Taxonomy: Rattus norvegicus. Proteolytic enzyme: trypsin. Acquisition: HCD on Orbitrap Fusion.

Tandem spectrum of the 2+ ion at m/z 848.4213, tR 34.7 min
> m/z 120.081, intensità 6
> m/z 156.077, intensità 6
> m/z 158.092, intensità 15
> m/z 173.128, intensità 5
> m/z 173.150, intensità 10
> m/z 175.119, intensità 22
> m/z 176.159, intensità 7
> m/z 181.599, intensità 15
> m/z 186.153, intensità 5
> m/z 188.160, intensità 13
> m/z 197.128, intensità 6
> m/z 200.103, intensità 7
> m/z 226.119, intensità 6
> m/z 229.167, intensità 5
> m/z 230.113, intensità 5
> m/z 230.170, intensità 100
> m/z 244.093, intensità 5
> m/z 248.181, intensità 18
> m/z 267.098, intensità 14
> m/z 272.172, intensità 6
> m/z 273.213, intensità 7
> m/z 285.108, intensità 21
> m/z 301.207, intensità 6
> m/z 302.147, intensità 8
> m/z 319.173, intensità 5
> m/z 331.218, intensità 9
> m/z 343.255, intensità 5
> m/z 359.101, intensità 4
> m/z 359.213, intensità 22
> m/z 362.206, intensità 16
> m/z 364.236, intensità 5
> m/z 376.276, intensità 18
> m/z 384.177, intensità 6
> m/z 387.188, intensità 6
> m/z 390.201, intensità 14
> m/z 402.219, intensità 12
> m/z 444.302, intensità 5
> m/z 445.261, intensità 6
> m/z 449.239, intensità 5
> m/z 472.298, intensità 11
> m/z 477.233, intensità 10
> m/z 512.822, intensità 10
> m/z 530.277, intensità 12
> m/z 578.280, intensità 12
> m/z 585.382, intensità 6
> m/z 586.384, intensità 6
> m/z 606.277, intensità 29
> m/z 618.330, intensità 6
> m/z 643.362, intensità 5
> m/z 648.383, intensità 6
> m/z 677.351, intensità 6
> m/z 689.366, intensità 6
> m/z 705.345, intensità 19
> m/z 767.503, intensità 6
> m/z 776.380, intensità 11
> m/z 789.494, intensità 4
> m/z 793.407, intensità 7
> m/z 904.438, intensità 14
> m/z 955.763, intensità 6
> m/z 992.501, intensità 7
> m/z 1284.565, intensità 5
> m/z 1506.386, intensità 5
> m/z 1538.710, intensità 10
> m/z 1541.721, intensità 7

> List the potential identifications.
1. [TMT6plex]-C[Carbamidomethyl]SEVAQLTAGMSGR	0.99

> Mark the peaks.
cleaved tag 230.170, b3 606.277, y1 175.119, b4 705.345, a1 362.206, y1-NH3 158.092, b1 390.201, b6 904.438, b5 776.380, b2 477.233, y3-NH3 302.147, a4 677.351, SEVA internal 387.188, a2 449.239, y3 319.173, TAG internal 230.113

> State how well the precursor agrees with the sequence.
Against the calculated m/z of 848.4214, the error is -0.1 ppm.

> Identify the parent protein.
ATPase family AAA domain-containing protein 3A (Atad3a, Q3KRE0), residues 514 to 527.

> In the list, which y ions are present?
y1 and y3.

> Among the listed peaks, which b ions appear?
b1, b2, b3, b4, b5 and b6.